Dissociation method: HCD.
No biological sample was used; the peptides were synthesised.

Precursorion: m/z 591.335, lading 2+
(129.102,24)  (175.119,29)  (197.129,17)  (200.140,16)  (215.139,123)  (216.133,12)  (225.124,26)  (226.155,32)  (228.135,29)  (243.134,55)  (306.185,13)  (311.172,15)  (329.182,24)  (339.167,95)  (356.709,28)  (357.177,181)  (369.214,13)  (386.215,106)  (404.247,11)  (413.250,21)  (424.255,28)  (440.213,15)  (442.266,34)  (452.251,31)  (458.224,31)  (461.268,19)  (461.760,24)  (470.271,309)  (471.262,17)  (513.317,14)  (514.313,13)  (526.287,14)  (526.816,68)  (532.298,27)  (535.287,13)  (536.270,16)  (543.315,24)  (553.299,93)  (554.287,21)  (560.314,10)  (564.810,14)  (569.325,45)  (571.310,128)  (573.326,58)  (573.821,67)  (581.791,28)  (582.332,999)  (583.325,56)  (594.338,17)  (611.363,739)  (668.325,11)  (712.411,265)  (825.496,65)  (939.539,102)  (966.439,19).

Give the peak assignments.
mz,ion
175.12,y1
386.22,y3
514.31,y4
611.36,y5
306.19,y5^2+
712.41,y6
356.71,y6^2+
825.50,y7
413.25,y7^2+
939.54,y8
470.27,y8^2+
526.82,y9^2+
243.13,b2
357.18,b3
571.31,b5
594.34,y5-17
404.25,y7-18^2+
461.27,y8-18^2+
461.76,y8-17^2+
225.12,b2-18
339.17,b3-18
452.25,b4-18
553.30,b5-18
554.29,b5-17
215.14,a2
329.18,a3
543.32,a5
582.33,parent-18^2+
200.14,int(IN-28)
226.16,int(PK)
228.14,int(IN)
424.26,int(TPKP)
442.27,int(INLT)

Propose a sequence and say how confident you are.
EINLTPKPNR
Match confidence: confident

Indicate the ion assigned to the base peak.
m/z 582.332: parent-18^2+, the whole peptide after loss of water.

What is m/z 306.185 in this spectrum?
The peak at m/z 306.185 comes from y5^2+, that is, the last 5 residues (PKPNR), charge 2+.

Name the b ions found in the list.
b2, b3 and b5.

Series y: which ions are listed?
y1, y3, y4, y5, y6, y7, y8 and y9.